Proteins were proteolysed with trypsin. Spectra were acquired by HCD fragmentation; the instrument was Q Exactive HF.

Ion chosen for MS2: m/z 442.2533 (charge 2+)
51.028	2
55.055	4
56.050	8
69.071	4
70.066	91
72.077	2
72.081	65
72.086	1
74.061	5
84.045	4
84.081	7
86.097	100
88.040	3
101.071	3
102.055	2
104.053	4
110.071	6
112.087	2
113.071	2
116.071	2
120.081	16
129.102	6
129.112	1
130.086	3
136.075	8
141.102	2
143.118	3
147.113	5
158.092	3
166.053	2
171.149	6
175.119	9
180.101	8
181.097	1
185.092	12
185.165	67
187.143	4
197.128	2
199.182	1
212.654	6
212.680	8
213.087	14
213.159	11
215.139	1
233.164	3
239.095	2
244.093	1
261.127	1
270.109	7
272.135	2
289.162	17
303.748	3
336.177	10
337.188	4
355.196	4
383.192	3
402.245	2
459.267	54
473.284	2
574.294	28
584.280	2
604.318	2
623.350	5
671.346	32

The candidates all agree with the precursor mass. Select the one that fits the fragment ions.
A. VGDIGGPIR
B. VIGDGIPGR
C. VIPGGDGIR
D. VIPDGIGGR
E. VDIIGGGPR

The answer is D. Series b and y, matched ions: 1 for A, 4 for B, 5 for C, 8 for D and 1 for E.

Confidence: 99%
Labelled peaks: Imm-L/I at 86.097; Imm-P at 70.066; a2 at 185.165; Imm-V at 72.081; y5 at 459.267; y7 at 671.346; y6 at 574.294; y3 at 289.162; internal PD at 213.087; internal PD-CO at 185.092; b2 at 213.159; y7(2+) at 336.177; y1 at 175.119; internal PDG at 270.109; y1-NH3 at 158.092; internal IPDG at 383.192; Imm-D at 88.040; y3-NH3 at 272.135; y4 at 402.245; Imm-R-NH3 at 112.087; Imm-R at 129.112